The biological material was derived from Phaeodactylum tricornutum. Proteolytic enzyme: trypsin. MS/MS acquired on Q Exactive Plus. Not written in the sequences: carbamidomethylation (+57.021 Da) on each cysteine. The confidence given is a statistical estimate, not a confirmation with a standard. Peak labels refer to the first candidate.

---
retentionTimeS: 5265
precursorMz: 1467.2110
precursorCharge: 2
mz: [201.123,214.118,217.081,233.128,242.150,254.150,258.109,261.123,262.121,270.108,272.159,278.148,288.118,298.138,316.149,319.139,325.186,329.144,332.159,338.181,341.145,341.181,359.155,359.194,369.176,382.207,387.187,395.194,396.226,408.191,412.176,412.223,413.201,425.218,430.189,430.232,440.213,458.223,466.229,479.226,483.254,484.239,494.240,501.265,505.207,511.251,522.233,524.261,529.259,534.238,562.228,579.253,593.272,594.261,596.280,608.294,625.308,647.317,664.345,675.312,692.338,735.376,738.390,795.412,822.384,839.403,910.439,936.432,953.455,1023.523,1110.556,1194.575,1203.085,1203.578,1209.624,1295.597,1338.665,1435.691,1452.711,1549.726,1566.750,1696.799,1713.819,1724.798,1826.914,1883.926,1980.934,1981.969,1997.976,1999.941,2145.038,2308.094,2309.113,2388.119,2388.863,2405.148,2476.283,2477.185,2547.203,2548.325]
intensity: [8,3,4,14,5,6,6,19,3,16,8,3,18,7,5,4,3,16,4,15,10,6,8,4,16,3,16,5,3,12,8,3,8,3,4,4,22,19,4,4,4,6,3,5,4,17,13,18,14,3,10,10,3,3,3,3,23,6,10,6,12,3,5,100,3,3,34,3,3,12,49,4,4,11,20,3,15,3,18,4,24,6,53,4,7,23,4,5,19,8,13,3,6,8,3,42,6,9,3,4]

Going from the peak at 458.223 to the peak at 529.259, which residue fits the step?
Difference 71.036, in line with alanine (A) (residue mass 71.037).

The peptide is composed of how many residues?
26 amino acid residues.

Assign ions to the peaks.
338.181 y2 | 524.261 y3 | 625.308 y4 | 738.390 y5 | 795.412 y6 | 910.439 y7 | 1023.523 y8 | 1110.556 y9 | 1209.624 y10 | 1338.665 y11 | 1452.711 y12 | 1566.750 y13 | 1713.819 y14 | 1826.914 y15 | 1883.926 y16 | 1997.976 y17 | 2145.038 y18 | 2308.094 y19 | 2405.148 y20 | 1203.085 y20++ | 2547.203 y22 | 288.118 b3 | 387.187 b4 | 458.223 b5 | 529.259 b6 | 1724.798 b16 | 2309.113 b22 | 1435.691 y12-NH3 | 1549.726 y13-NH3 | 1696.799 y14-NH3 | 1980.934 y17-NH3 | 2388.119 y20-NH3 | 1194.575 y20-NH3++ | 270.108 b3-H2O | 369.176 b4-H2O | 440.213 b5-H2O | 511.251 b6-H2O | 359.194 a4 | 430.232 a5 | 501.265 a6 | 201.123 int(TV) | 217.081 int(DT) | 233.128 int(PY-CO) | 242.150 int(VAA) | 254.150 int(TVA-H2O) | 261.123 int(PY) | 272.159 int(TVA) | 298.138 int(DTV-H2O) | 316.149 int(DTV) | 319.139 int(FNG) | 332.159 int(APY) | 408.191 int(PYF) | 430.189 int(NEVS) | 479.226 int(APYF) | 522.233 int(PYFN) | 579.253 int(PYFNG) | 692.338 int(PYFNGI) | 1203.578 y20++ iso1

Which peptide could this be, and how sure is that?
ADTVAAPYFNGIFNNEVSIDGLTWYR [confident, 99%]

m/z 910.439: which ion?
At m/z 910.439: y7, corresponding to the last 7 residues (DGLTWYR), charge 1+.

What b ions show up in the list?
b3, b4, b5, b6, b16 and b22.

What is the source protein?
Chlorophyll a-b binding protein, chloroplastic (PTTT1_LOCUS50880, A0A8J9TFJ8), residues 32 to 57.